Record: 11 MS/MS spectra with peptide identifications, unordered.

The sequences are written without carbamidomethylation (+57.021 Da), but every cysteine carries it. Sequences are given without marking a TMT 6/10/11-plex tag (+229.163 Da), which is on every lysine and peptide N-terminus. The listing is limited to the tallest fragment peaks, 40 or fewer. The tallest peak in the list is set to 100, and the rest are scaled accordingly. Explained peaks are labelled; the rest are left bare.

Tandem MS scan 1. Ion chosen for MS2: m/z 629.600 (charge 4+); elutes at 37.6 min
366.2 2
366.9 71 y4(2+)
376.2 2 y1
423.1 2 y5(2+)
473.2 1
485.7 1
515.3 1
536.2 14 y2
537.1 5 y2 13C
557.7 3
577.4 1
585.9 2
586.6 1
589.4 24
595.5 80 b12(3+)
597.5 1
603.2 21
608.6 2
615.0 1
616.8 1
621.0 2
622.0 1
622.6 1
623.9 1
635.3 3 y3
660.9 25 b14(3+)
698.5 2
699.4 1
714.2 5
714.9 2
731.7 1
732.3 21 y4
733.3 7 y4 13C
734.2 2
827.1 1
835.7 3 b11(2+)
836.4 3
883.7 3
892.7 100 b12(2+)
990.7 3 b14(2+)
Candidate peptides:
- KPRPSEADDESLPVCK [90%]
Protein match: Ribonuclease P protein subunit p30 (Rpp30, O88796); Organism: Mus musculus; Order not shown by the fragments: K1-S11

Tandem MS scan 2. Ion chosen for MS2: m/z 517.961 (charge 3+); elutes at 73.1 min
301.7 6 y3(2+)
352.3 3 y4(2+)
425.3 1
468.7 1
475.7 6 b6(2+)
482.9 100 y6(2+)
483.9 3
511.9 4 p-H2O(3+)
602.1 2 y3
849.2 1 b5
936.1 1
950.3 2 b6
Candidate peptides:
- VEEYVTPEK [90%]
Protein match: Lipoyl synthase, mitochondrial (Lias, Q99M04); Organism: Mus musculus; Order not shown by the fragments: V1-E3, Y4-V5, P7-K9

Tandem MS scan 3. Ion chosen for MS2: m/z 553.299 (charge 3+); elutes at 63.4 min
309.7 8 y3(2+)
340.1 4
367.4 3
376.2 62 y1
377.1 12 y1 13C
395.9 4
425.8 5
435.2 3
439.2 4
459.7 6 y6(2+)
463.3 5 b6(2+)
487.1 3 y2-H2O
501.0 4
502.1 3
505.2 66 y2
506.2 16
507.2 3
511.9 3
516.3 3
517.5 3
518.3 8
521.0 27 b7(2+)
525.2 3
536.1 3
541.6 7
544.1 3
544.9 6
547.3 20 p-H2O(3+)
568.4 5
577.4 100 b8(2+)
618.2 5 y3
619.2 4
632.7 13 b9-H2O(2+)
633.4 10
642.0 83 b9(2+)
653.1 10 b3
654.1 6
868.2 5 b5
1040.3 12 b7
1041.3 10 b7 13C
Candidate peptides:
- EFFSQGDLEK [99%]
Order not shown by the fragments: E1-F3

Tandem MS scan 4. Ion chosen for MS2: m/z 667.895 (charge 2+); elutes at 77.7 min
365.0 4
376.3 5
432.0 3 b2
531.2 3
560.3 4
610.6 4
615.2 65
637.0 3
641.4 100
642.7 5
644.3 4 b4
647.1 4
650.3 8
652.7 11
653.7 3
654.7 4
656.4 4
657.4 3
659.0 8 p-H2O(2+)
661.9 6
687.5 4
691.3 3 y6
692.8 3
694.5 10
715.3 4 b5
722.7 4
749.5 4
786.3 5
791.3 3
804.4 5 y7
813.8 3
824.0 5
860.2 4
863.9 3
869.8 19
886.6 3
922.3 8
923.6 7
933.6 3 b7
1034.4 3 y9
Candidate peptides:
- AMVLAAFVQR [90%]
Protein match: E3 ubiquitin-protein ligase UBR2 (Ubr2, Q6WKZ8); Organism: Mus musculus; Order not shown by the fragments: A6-F7, V8-R10

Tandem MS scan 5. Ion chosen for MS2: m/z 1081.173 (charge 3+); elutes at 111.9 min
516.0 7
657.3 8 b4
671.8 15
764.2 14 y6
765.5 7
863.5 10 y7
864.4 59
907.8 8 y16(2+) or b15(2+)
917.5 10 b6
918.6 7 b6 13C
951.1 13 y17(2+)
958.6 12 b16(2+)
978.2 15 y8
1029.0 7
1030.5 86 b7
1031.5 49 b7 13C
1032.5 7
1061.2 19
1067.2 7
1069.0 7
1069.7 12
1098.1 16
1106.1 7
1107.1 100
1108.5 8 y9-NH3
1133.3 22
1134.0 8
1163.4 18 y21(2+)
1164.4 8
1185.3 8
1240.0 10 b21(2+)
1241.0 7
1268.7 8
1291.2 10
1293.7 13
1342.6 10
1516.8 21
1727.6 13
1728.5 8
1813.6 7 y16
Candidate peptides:
- NLEAPYIPDVSSPSDTSNFDVDDDMLR [90%]
Protein match: Serine/threonine-protein kinase MRCK beta (Cdc42bpb, Q7TT50); Organism: Mus musculus; Order not shown by the fragments: N1-A4, P5-Y6, P8-V10, S12-T16, S17-F19, D22-R27

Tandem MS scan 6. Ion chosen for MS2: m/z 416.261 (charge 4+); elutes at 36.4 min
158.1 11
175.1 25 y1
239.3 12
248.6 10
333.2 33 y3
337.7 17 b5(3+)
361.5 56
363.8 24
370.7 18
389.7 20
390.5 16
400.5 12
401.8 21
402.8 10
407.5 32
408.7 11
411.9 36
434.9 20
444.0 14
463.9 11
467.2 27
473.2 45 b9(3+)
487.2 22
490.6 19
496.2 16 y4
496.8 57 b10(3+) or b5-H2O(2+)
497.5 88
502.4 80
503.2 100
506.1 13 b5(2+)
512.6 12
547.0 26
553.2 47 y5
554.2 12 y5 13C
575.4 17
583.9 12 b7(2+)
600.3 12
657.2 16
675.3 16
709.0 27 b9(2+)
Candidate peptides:
- RKPLGVGYSAR [99%]
Protein match: Exonuclease 3'-5' domain-containing protein 2 (Exd2, Q8VEG4); Organism: Mus musculus; Order not shown by the fragments: R1-G5

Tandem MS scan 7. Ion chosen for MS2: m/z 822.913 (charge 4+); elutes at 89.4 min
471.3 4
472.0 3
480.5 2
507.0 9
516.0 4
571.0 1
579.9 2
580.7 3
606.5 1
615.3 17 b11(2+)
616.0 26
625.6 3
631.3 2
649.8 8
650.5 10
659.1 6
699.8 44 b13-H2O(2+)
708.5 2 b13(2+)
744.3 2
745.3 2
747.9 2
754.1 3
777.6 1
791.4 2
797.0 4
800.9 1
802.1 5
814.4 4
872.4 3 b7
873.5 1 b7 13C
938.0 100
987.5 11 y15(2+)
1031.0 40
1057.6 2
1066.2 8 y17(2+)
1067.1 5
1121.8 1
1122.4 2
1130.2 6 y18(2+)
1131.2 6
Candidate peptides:
- MVGGGLQSAQASVPTEEELSSTEEEHK [90%]
Protein match: Tyrosine-protein phosphatase non-receptor type 1 (Ptpn1, P35821); Organism: Mus musculus; Order not shown by the fragments: M1-Q7, S8-A9, P14-K27

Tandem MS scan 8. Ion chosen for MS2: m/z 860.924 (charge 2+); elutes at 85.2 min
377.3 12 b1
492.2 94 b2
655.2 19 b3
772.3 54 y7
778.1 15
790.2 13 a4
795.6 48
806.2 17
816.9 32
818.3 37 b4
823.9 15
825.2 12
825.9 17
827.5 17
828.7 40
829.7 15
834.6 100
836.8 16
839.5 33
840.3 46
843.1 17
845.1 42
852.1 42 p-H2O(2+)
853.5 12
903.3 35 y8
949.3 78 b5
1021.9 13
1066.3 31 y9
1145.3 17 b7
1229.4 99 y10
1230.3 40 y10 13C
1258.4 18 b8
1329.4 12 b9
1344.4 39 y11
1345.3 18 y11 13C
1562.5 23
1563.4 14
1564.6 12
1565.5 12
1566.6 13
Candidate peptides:
- FDYYMPVIAGCR [99%]
Protein match: Adenosine deaminase (Ada, P03958); Organism: Mus musculus; Order not shown by the fragments: P6-V7, G10-R12

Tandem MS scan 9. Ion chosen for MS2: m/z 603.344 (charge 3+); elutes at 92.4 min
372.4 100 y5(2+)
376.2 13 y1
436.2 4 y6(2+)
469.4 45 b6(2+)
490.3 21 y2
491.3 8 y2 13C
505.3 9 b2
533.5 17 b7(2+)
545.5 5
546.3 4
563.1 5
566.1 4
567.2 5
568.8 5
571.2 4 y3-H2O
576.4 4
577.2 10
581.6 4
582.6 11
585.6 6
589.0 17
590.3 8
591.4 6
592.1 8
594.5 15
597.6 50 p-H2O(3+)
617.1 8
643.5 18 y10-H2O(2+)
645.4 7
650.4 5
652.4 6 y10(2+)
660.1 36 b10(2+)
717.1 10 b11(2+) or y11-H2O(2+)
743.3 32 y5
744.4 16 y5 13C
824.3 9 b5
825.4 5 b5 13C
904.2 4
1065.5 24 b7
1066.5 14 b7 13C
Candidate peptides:
- QFTSMLQPGVNK [99%]
Protein match: Potassium/sodium hyperpolarization-activated cyclic nucleotide-gated channel 1 (Hcn1, O88704); Organism: Mus musculus; Order not shown by the fragments: Q1-F2, T3-M5, P8-V10

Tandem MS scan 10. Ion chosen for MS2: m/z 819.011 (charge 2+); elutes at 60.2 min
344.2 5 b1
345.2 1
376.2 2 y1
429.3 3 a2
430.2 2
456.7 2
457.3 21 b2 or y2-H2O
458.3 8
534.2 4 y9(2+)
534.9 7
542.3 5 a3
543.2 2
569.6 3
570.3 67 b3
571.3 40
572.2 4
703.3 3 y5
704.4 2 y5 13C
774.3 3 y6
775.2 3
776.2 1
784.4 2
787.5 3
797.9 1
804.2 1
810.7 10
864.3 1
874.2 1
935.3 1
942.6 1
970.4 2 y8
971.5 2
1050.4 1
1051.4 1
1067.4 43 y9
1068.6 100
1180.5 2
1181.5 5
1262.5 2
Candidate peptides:
- NLIPPVAGGNVK [99%]
Protein match: Plexin-A4 (Plxna4, Q80UG2); Organism: Mus musculus; Order not shown by the fragments: P5-V6, G8-V11

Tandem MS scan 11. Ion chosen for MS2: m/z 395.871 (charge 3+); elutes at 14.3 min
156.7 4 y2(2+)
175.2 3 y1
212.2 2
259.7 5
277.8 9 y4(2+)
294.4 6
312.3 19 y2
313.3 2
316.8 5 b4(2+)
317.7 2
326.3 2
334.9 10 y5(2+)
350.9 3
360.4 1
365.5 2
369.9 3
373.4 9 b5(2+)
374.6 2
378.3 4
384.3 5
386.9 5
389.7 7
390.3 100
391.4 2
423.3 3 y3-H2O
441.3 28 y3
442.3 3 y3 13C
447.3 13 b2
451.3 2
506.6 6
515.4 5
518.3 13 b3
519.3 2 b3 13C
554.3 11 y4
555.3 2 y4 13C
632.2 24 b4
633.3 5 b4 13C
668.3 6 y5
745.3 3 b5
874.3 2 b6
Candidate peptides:
- CGANLEHR [99%]
Order not shown by the fragments: C1-G2

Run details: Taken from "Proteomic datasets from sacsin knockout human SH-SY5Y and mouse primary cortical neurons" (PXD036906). This one is from Mus musculus. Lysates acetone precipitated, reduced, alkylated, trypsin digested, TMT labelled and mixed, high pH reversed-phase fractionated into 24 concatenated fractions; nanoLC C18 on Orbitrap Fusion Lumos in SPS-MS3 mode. Enzymatic digestion was performed using trypsin. How were the ions fragmented? By CID. Fragments were measured at unit resolution, so match them within 0.5 m/z.